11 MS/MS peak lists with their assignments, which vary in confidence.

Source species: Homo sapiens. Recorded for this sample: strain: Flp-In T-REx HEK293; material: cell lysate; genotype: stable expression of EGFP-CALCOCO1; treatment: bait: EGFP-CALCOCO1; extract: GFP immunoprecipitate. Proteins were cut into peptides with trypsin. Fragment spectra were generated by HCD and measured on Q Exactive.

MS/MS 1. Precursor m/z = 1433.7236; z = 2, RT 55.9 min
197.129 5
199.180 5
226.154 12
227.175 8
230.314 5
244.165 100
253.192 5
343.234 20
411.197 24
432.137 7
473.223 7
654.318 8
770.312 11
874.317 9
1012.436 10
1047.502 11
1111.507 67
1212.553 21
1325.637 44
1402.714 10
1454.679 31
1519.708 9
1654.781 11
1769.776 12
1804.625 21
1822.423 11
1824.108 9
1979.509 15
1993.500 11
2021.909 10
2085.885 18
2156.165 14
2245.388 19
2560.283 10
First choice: (+27.99)-EPRPM(+15.99)DELVTLEEADGGSDILLVVPK [very low, 35%]
Precursor neutral mass: 2865.433 Da
Fragment matches:
internal VP: 197.129
internal IL-CO: 199.180
y2-H2O: 226.154
internal IL: 227.175
y2: 244.165
y3: 343.234
b3: 411.197
internal TLEE: 473.223
b6: 770.312
b8: 1012.436
b9-CH4SO: 1047.502
b9: 1111.507
b10: 1212.553
b11: 1325.637
b12: 1454.679
b15: 1769.776
b19: 2085.885

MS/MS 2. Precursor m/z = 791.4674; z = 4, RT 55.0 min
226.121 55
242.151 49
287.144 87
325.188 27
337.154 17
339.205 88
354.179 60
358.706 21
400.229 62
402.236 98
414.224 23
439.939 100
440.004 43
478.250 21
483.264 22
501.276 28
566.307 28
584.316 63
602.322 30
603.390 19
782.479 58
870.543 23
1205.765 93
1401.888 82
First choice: (+26.02)-IM(+15.99)LTTPQQIQLNPLQPVPVVKPAVLPGTK [low, 40%]
Precursor neutral mass: 3161.840 Da
Fragment matches:
internal PQ: 226.121
internal QI: 242.151
b2: 287.144
internal LNP: 325.188
internal PLQ: 339.205
internal PQQ: 354.179
b3: 400.229
y4: 402.236
b4-H2O: 483.264
b4: 501.276
b5-H2O: 584.316
b5: 602.322
y12++: 603.390
y8: 782.479
y17++: 870.543
y12: 1205.765
y14: 1401.888

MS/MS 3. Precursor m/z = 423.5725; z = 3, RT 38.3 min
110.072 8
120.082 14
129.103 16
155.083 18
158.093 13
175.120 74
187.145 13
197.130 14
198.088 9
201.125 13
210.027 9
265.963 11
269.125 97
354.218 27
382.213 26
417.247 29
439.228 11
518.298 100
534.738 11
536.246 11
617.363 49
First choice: (+26.02)-AGNLGGGVVTIER [high, 90%]
Mass error: +5.7 ppm; Share of listed intensity explained: 82%; Bonds covered: 8 of 12; From protein: Large ribosomal subunit protein eL22 (RPL22, P35268); Precursor neutral mass: 1267.696 Da
Fragment matches:
b2: 155.083
y1-NH3: 158.093
y1: 175.120
internal VT: 201.125
b3: 269.125
a4: 354.218
b4: 382.213
y3: 417.247
b5: 439.228
y4: 518.298
b7-NH3: 536.246
y5: 617.363

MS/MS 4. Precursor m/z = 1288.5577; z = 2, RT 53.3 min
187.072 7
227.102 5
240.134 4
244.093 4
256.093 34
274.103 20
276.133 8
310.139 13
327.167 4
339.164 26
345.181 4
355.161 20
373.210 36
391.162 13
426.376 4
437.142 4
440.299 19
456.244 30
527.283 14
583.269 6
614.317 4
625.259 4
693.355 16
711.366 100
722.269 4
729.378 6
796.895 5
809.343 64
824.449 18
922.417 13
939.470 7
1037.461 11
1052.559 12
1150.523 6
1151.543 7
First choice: DASVFQDESNM(+15.99)SVLDIPSAT(+79.97)PEK [very high, 98%]
Formula: C105H167N26O45PS; Mass error: -1.1 ppm; Share of listed intensity explained: 82%; Bonds covered: 8 of 22; From protein: Transcription initiation factor TFIID subunit 1 (TAF1, P21675); Precursor neutral mass: 2575.101 Da
Fragment matches:
b2: 187.072
internal PE: 227.102
internal QD: 244.093
b3-H2O: 256.093
b3: 274.103
internal FQ: 276.133
b4-H2O: 355.161
y3: 373.210
internal FQD: 391.162
internal PSAT(+79.97): 437.142
y4-H3PO4: 456.244
y5-H3PO4: 527.283
y6-H3PO4: 614.317
y5: 625.259
y13-H3PO4++: 693.355
y7-H3PO4: 711.366
y7: 809.343
y8-H3PO4: 824.449
y8: 922.417
y9-H3PO4: 939.470
y9: 1037.461
y10-H3PO4: 1052.559
y10: 1150.523

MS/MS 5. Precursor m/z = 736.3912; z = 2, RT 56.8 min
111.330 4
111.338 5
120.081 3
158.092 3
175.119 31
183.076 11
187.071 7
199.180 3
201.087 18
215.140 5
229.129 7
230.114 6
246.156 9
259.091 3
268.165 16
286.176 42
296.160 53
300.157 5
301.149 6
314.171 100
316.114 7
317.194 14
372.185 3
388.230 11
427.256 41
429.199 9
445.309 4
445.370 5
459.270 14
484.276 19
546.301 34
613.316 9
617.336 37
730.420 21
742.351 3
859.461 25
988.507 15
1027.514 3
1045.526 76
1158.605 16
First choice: (+27.99)-ATLLGEELASAAAAR [high, 85%] / AT(+27.99)LLGEELASAAAAR [very low, 5%]
Formula: C62H106N18O23; Mass error: +0.0 ppm; Share of listed intensity explained: 93%; Bonds covered: 13 of 14; From protein: Calcium-binding and coiled-coil domain-containing protein 1 (CALCOCO1, Q9P1Z2); Precursor neutral mass: 1470.768 Da
Fragment matches for the first candidate:
y1-NH3: 158.092
y1: 175.119
b2-H2O: 183.076
internal GE: 187.071
b2: 201.087
internal TL: 215.140
y2-NH3: 229.129
internal ASA: 230.114
y2: 246.156
internal EE: 259.091
a3: 286.176
b3-H2O: 296.160
internal LGE: 300.157
internal ASAA: 301.149
b3: 314.171
internal GEE: 316.114
y3: 317.194
y4: 388.230
b4: 427.256
internal LGEE: 429.199
y5: 459.270
b5: 484.276
y6: 546.301
b6: 613.316
y7: 617.336
y8: 730.420
y9: 859.461
y10: 988.507
y11-H2O: 1027.514
y11: 1045.526
y12: 1158.605

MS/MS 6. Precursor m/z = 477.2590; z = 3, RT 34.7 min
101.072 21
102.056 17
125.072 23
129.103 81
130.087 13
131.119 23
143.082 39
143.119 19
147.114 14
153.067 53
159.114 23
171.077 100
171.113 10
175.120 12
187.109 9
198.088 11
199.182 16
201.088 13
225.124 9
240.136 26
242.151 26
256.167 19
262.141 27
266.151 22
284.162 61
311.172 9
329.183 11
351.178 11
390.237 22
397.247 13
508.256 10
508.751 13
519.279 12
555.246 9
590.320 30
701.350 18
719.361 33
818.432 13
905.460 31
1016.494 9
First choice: (+42.01)-AGLLQSVEAEKDK [high, 90%]
Formula: C61H104N16O23; Mass error: +6.4 ppm; Share of listed intensity explained: 84%; Bonds covered: 11 of 12; From protein: Calcium-binding and coiled-coil domain-containing protein 1 (CALCOCO1, Q9P1Z2); Precursor neutral mass: 1428.755 Da
Fragment matches:
imm. Q: 101.072
imm. E: 102.056
y1-H2O: 129.103
y1-NH3: 130.087
a2: 143.082
internal GL-CO: 143.119
y1: 147.114
b2-H2O: 153.067
b2: 171.077
internal GL: 171.113
y3-NH3++: 187.109
internal EA: 201.088
internal LQ: 242.151
a3: 256.167
y2: 262.141
b3-H2O: 266.151
b3: 284.162
internal LQS-H2O: 311.172
internal LQS: 329.183
y6-H2O++: 351.178
y3: 390.237
b4: 397.247
y9-H2O++: 508.256
y9-NH3++: 508.751
y4: 519.279
y5: 590.320
y6-H2O: 701.350
y6: 719.361
y7: 818.432
y8: 905.460
y9-NH3: 1016.494

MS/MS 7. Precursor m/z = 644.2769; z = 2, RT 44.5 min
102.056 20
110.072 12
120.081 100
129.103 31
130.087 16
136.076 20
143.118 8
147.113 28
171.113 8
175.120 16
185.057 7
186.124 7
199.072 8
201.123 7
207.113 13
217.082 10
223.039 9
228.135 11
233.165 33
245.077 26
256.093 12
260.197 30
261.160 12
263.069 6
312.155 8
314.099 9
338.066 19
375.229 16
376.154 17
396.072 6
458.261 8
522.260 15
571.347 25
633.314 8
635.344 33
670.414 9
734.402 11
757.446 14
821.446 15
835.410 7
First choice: AC(+47.98)DESVLM(+15.99)DLK [high, 90%]
Formula: C50H86N12O23S2; Mass error: +1.7 ppm; Share of listed intensity explained: 46%; Bonds covered: 8 of 10; From protein: Probable ATP-dependent RNA helicase DDX41 (DDX41, Q9UJV9); Precursor neutral mass: 1286.539 Da
Fragment matches:
imm. E: 102.056
y1-H2O: 129.103
y1-NH3: 130.087
y1: 147.113
b2: 223.039
y2: 260.197
b3: 338.066
y3: 375.229
internal LM(+15.99)D: 376.154
internal C(+47.98)DE: 396.072
y4-CH4SO: 458.261
y4: 522.260
y5-CH4SO: 571.347
y5: 635.344
y6-CH4SO: 670.414
y7-CH4SO: 757.446
y7: 821.446

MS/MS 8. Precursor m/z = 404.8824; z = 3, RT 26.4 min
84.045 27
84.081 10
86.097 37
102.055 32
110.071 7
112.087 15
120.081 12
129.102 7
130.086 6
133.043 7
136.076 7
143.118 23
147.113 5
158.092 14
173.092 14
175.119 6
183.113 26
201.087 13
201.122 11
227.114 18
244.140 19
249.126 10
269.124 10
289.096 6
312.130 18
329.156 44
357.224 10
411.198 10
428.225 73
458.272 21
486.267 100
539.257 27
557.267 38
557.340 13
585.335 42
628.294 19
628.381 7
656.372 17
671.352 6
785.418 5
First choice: SRLEVAEVN(-17.03)GR [moderate, 70%]
Precursor neutral mass: 1211.625 Da
Fragment matches:
imm. E-H2O: 84.045
imm. L/I: 86.097
imm. E: 102.055
imm. R-NH3: 112.087
y1-NH3: 158.092
internal AE-CO: 173.092
y1: 175.119
internal AE: 201.087
b2-NH3: 227.114
b2: 244.140
y3-NH3: 312.130
y3: 329.156
b3: 357.224
y4-NH3: 411.198
y4: 428.225
a4: 458.272
b4: 486.267
y5-H2O: 539.257
y5: 557.267
a5: 557.340
b5: 585.335
a6: 628.381
b6: 656.372
b7: 785.418

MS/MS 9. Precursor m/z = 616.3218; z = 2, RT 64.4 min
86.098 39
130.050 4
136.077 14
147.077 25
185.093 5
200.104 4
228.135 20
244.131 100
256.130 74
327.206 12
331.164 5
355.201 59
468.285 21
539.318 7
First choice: (+27.99)-NLVLAAGAYSPQ [high, 90%]
Formula: C55H86N14O18; Mass error: +3.7 ppm; Share of listed intensity explained: 100%; Bonds covered: 7 of 11; From protein: Transcription initiation factor TFIID subunit 5 (TAF5, Q15542); Precursor neutral mass: 1230.629 Da
Fragment matches:
imm. L/I: 86.098
y1-NH3: 130.050
imm. Y: 136.077
y1: 147.077
internal SP: 185.093
internal AAG: 200.104
a2: 228.135
y2: 244.131
b2: 256.130
a3: 327.206
y3: 331.164
b3: 355.201
b4: 468.285
b5: 539.318

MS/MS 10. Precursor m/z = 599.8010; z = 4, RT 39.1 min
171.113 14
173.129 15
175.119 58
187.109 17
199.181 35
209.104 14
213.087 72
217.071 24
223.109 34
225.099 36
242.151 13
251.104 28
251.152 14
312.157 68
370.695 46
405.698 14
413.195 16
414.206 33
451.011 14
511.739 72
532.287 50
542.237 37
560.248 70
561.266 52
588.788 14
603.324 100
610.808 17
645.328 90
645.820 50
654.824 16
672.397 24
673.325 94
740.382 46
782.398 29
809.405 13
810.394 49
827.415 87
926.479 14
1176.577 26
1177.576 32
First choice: HGITELHPDVVSYVSHATQQR, carrying a sodium ion in place of a proton (+21.982 Da) at an undetermined site [high, 90%]
From protein: Transcription initiation factor TFIID subunit 4 (TAF4, O00268); Precursor neutral mass: 2395.175 Da
Fragment matches:
internal GI: 171.113
y1: 175.119
internal VS: 187.109
internal HA: 209.104
internal PD: 213.087
internal SY-CO: 223.109
internal SH: 225.099
internal SY: 251.104
internal LH: 251.152
internal PDV: 312.157
y6++: 370.695
b7++: 405.698
y7++: 414.206
b9++: 511.739
y4: 532.287
b5-H2O: 542.237
b5: 560.248
b10++: 561.266
y10++: 588.788
y5: 603.324
b11++: 610.808
b12-H2O++: 645.328
b6: 673.325
y6: 740.382
a7: 782.398
y7-H2O: 809.405
b7: 810.394
y7: 827.415
y8: 926.479
y10: 1176.577
y10 iso1: 1177.576

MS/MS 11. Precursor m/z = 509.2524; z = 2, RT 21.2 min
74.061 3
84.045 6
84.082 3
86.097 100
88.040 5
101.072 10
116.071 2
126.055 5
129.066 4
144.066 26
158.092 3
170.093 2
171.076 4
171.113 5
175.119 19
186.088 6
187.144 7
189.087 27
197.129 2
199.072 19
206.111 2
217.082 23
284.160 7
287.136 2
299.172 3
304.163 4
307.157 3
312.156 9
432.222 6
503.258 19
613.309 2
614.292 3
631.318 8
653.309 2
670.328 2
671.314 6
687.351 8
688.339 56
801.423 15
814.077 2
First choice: DTLGQAQQ(+0.98)R [very high, 98%]
Formula: C40H68N14O17; Mass error: +1.5 ppm; Share of listed intensity explained: 81%; Bonds covered: 7 of 8; From protein: Calcium-binding and coiled-coil domain-containing protein 1 (CALCOCO1, Q9P1Z2); Precursor neutral mass: 1016.490 Da
Fragment matches:
imm. T: 74.061
imm. Q-NH3: 84.045
imm. L/I: 86.097
a1: 88.040
imm. Q: 101.072
y1-NH3: 158.092
internal LG: 171.113
y1: 175.119
internal GQ: 186.088
a2: 189.087
b2-H2O: 199.072
b2: 217.082
y2-NH3: 287.136
internal LGQ: 299.172
y2: 304.163
b3-H2O: 312.156
y3: 432.222
y4: 503.258
y5-NH3: 614.292
y5: 631.318
y6-NH3: 671.314
y6: 688.339
y7: 801.423